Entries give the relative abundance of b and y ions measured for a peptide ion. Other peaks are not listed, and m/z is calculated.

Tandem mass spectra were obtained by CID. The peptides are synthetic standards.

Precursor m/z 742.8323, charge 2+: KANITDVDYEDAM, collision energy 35
<peaks>
(221.0954 2) [y2],
(314.1823 1) [b3],
(322.1741 1) [b6(2+)],
(336.1224 3) [y3],
(427.2664 13) [b4],
(429.2218 1) [b8(2+)],
(465.1650 6) [y4],
(528.3140 8) [b5],
(575.2748 4) [b10(2+)],
(628.2283 11) [y5],
(632.7882 44) [b11(2+)],
(643.3409 11) [b6],
(668.3068 100) [b12(2+)],
(742.4094 1) [b7],
(743.2552 1) [y6],
(842.3237 6) [y7],
(857.4363 13) [b8],
(957.3506 5) [y8],
(1020.4996 21) [b9],
(1058.3983 11) [y9],
(1149.5422 19) [b10],
(1171.4823 1) [y10],
(1264.5692 16) [b11],
(1285.5253 1) [y11],
(1335.6063 14) [b12]
</peaks>

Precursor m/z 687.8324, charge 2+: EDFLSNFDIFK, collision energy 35
<peaks>
(245.0768 4) [b2],
(294.1812 15) [y2],
(335.1840 1) [y5(2+)],
(392.1452 14) [b3],
(392.2054 14) [y6(2+)],
(407.2653 4) [y3],
(492.2635 4) [y8(2+)],
(505.2293 8) [b4],
(522.2922 18) [y4],
(565.7977 12) [y9(2+)],
(592.2613 5) [b5],
(623.3112 1) [y10(2+)],
(669.3607 38) [y5],
(706.3043 2) [b6],
(783.4036 30) [y6],
(853.3727 8) [b7],
(870.4356 100) [y7],
(968.3996 2) [b8],
(983.5197 21) [y8],
(1081.4836 5) [b9],
(1130.5880 10) [y9],
(1228.5521 4) [b10],
(1245.6150 1) [y10]
</peaks>

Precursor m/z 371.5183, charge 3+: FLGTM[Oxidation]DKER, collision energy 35
<peaks>
(175.1190 3) [y1],
(216.6319 1) [y3(2+)],
(261.1598 100) [b2],
(274.1454 1) [y4(2+)],
(304.1616 1) [y2],
(318.1812 1) [b3],
(347.6631 3) [y5(2+)],
(398.1869 6) [y6(2+)],
(405.1967 1) [b7(2+)],
(426.6976 19) [y7(2+)],
(432.2565 3) [y3],
(469.7180 1) [b8(2+)],
(483.2397 71) [y8(2+)],
(547.2834 1) [y4],
(566.2643 1) [b5],
(681.2913 1) [b6],
(694.3188 1) [y5],
(795.3665 1) [y6],
(852.3880 1) [y7]
</peaks>

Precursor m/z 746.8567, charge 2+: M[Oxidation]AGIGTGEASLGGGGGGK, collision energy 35
<peaks>
(219.0798 7) [b2],
(261.1557 1) [y3],
(276.1013 13) [b3],
(318.1772 3) [y4],
(345.1825 1) [y9(2+)],
(375.1987 4) [y5],
(380.7010 1) [y10(2+)],
(389.1853 18) [b4],
(432.2201 10) [y6],
(445.2223 1) [y11(2+)],
(446.2068 5) [b5],
(489.2416 37) [y7],
(524.2569 11) [y13(2+)],
(547.2545 6) [b6],
(552.7676 5) [y14(2+)],
(602.3256 16) [y8],
(604.2759 2) [b7],
(609.3097 1) [y15(2+)],
(637.8204 12) [y16(2+)],
(673.3389 2) [y17(2+)],
(689.3577 33) [y9],
(733.3185 5) [b8],
(760.3948 23) [y10],
(804.3557 5) [b9],
(889.4374 10) [y11],
(891.3876 4) [b10],
(946.4589 42) [y12],
(1004.4717 8) [b11],
(1047.5065 22) [y13],
(1061.4932 3) [b12],
(1104.5280 100) [y14],
(1118.5146 1) [b13],
(1175.5361 1) [b14],
(1217.6121 9) [y15],
(1232.5576 1) [b15],
(1274.6335 11) [y16],
(1289.5791 1) [b16],
(1345.6707 2) [y17],
(1346.6005 2) [b17]
</peaks>

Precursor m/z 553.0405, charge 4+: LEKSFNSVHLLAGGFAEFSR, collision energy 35
<peaks>
(175.1190 2) [y1],
(186.1181 1) [b3(2+)],
(205.1133 1) [y3(2+)],
(243.1339 1) [b2],
(262.1510 6) [y2],
(269.6346 3) [y4(2+)],
(303.1683 1) [b5(2+)],
(305.1532 13) [y5(2+)],
(348.1821 1) [b9(3+)],
(360.1898 1) [b6(2+)],
(371.2289 1) [b3],
(378.6874 3) [y6(2+)],
(403.7058 1) [b7(2+)],
(407.1981 1) [y7(2+)],
(409.2194 34) [y3],
(423.5714 1) [b11(3+)],
(435.5630 1) [y12(3+)],
(435.7089 1) [y8(2+)],
(447.2505 1) [b12(3+)],
(458.2609 1) [b4],
(466.2576 1) [b13(3+)],
(485.2648 4) [b14(3+)],
(497.5965 1) [y14(3+)],
(521.7695 1) [b9(2+)],
(527.7695 1) [y10(2+)],
(534.2876 5) [b15(3+)],
(535.6108 7) [y15(3+)],
(538.2620 32) [y4],
(557.9666 2) [b16(3+)],
(578.3115 1) [b10(2+)],
(584.3115 1) [y11(2+)],
(584.6337 1) [y16(3+)],
(600.9808 6) [b17(3+)],
(609.2991 14) [y5],
(613.6443 1) [y17(3+)],
(634.8535 2) [b11(2+)],
(670.3721 1) [b12(2+)],
(679.0143 2) [b19(3+)],
(698.8828 4) [b13(2+)],
(699.3568 3) [y19(3+)],
(702.3751 1) [y13(2+)],
(719.3723 1) [b6],
(727.3936 53) [b14(2+)],
(745.8912 1) [y14(2+)],
(756.3675 1) [y6],
(800.9277 100) [b15(2+)],
(802.9126 2) [y15(2+)],
(806.4043 1) [b7],
(813.3890 1) [y7],
(836.4463 28) [b16(2+)],
(870.4105 1) [y8],
(876.4468 1) [y16(2+)],
(905.4727 1) [b8],
(919.9628 1) [y17(2+)],
(941.4476 1) [y9],
(974.5018 1) [b18(2+)],
(1042.5316 1) [b9],
(1048.5316 1) [y19(2+)],
(1155.6157 1) [b10],
(1453.7798 1) [b14]
</peaks>

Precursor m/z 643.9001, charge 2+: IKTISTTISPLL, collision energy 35
<peaks>
(242.1863 8) [b2],
(245.1860 8) [y2],
(342.2387 83) [y3],
(343.2340 44) [b3],
(373.2263 2) [b7(2+)],
(429.2708 80) [y4],
(456.3181 11) [b4],
(473.2844 10) [b9(2+)],
(521.8108 21) [b10(2+)],
(542.3548 11) [y5],
(543.3501 17) [b5],
(578.3528 100) [b11(2+)],
(587.3581 26) [y11(2+)],
(744.4502 10) [y7],
(745.4454 16) [b7],
(831.4822 17) [y8],
(858.5295 51) [b8],
(944.5663 8) [y9],
(945.5615 73) [b9],
(1042.6143 16) [b10],
(1045.6140 17) [y10],
(1155.6984 10) [b11],
(1173.7089 1) [y11]
</peaks>